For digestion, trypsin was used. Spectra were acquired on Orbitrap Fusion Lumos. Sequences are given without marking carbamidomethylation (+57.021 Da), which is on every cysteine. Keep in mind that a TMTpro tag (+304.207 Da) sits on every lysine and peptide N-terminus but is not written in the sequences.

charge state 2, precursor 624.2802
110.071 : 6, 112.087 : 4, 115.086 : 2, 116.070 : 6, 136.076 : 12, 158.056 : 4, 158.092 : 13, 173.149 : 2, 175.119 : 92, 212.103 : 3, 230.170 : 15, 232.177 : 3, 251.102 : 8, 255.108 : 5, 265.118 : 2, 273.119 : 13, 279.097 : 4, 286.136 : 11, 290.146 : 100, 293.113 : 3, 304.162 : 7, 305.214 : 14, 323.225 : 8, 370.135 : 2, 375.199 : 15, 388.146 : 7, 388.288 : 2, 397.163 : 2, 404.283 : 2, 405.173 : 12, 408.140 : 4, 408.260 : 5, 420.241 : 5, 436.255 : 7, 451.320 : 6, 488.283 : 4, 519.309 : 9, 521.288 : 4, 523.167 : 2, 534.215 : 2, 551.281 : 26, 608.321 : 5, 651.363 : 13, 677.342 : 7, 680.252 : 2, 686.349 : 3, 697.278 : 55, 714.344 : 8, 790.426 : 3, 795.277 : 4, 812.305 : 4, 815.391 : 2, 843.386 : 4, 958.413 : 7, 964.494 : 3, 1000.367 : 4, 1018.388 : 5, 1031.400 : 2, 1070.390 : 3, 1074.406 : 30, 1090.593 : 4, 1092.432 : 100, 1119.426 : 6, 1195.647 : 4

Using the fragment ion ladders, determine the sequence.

Taking the precursor at m/z 624.2802 with its charge of 2+, we get a neutral mass of 1246.546 Da.

Starting from water plus a proton (19.018), the y series reads from the C-terminus:
y1 175.119: +156.101 = R
y2 290.146: +115.027 = D
y3 405.173: +115.027 = D
y4 534.215: +129.042 = E
y5 697.278: +163.063 = Y
y6 812.305: +115.027 = D
Step from the last y ion to MH+: 435.25 = M with the terminal +304.21

From a start of one proton (1.007), the b ions read from the N-terminal end:
b1 436.255: +435.248 = M with the terminal +304.21
b2 551.281: +115.026 = D
b3 714.344: +163.063 = Y
b4 843.386: +129.042 = E
b5 958.413: +115.027 = D
From the last b ion to the whole peptide (MH+ - H2O): 271.13 = a gap that could be D + R

The peptide assignment is MDYEDDR, for which the calculated mass is 1246.546 Da.

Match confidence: very strong
Matched peaks: 175.119: y1+ | 290.146: y2+ | 405.173: y3+ | 534.215: y4+ | 697.278: y5+ | 812.305: y6+ | 436.255: b1+ | 551.281: b2+ | 714.344: b3+ | 843.386: b4+ | 958.413: b5+ | 158.092: y1-NH3+ | 273.119: y2-NH3+ | 388.146: y3-NH3+ | 680.252: y5-NH3+ | 795.277: y6-NH3+ | 408.260: a1+ | 686.349: a3+ | 815.391: a4+ | 251.102: internal DY-CO | 265.118: internal YE-CO | 279.097: internal DY | 293.113: internal YE | 408.140: internal DYE | 523.167: internal DYED | 112.087: imm R-NH3 | 136.076: imm Y | 305.214: intact tag